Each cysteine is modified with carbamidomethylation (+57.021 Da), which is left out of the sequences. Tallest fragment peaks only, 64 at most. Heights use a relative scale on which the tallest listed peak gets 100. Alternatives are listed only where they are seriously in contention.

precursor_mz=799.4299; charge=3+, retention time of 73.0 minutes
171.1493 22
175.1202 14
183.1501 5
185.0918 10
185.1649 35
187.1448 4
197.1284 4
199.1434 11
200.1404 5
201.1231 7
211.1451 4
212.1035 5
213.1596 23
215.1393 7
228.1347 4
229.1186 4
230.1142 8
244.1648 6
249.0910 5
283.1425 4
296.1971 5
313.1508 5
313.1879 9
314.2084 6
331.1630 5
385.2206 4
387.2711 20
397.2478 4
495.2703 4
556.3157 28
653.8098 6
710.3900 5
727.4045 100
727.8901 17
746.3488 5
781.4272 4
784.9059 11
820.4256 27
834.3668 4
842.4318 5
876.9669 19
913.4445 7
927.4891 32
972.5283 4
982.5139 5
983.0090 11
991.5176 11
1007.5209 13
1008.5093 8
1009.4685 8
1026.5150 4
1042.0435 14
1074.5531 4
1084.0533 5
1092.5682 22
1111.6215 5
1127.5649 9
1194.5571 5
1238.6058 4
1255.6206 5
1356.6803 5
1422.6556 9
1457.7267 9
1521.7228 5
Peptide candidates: {"VLTTQTLADINDLRDPGADIVR": 0.99}
Modifications: none; Elemental formula: C102H174N30O36; Calculated mass: 2395.2707 Da; Intensity explained: 68%; From protein: Uncharacterized protein (DPMN_149128, A0A9D4J4F7); Organism: Dreissena polymorpha; Precursor neutral mass: 2395.268 Da; Order taken from the database: V1-L2, D9-D12, L13-R14, P16-D19, I20-V21
Assigned peaks:
171.1493 22 unassigned
175.1202 14 y_1+
183.1501 5 unassigned
185.0918 10 unassigned
185.1649 35 a_2+
187.1448 4 int(LT-CO)
197.1284 4 int(LT-H2O)
199.1434 11 unassigned
200.1404 5 int(IN-CO)
201.1231 7 int(DI-CO)
211.1451 4 unassigned
212.1035 5 int(TQ-H2O)
213.1596 23 b_2+
215.1393 7 int(LT)
228.1347 4 int(IN)
229.1186 4 int(DI)
230.1142 8 int(TQ)
244.1648 6 unassigned
249.0910 5 unassigned
283.1425 4 unassigned
296.1971 5 b_3-H2O+
313.1508 5 int(TTQ-H2O)
313.1879 9 unassigned
314.2084 6 b_3+
331.1630 5 int(TTQ)
385.2206 4 int(DLR)
387.2711 20 y_3+
397.2478 4 b_4-H2O+
495.2703 4 unassigned
556.3157 28 y_10++
653.8098 6 unassigned
710.3900 5 y_7-NH3+
727.4045 100 y_7+
727.8901 17 unassigned
746.3488 5 unassigned
781.4272 4 unassigned
784.9059 11 y_14++
820.4256 27 y_15++
834.3668 4 unassigned
842.4318 5 y_8+
876.9669 19 y_16++
913.4445 7 unassigned
927.4891 32 y_17++
972.5283 4 unassigned
982.5139 5 y_18-H2O++
983.0090 11 y_18-NH3++
991.5176 11 y_18++
1007.5209 13 unassigned
1008.5093 8 unassigned
1009.4685 8 unassigned
1026.5150 4 unassigned
1042.0435 14 y_19++
1074.5531 4 unassigned
1084.0533 5 y_20-NH3++
1092.5682 22 y_20++
1111.6215 5 y_10+
1127.5649 9 unassigned
1194.5571 5 unassigned
1238.6058 4 unassigned
1255.6206 5 unassigned
1356.6803 5 unassigned
1422.6556 9 unassigned
1457.7267 9 unassigned
1521.7228 5 unassigned
Likely interfering peptide: VVNAPIFHVNADDPEAVMYVAK (3+), giving b_2+ 199.1434, b_3+ 313.1879, y_7+ 781.4272, y_9+ 1007.5209, y_13+ 1422.6556, y_14+ 1521.7228

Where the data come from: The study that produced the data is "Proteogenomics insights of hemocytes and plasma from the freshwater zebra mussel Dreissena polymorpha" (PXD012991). Sample from Dreissena polymorpha. Cleaved with trypsin. Instrument: Q Exactive.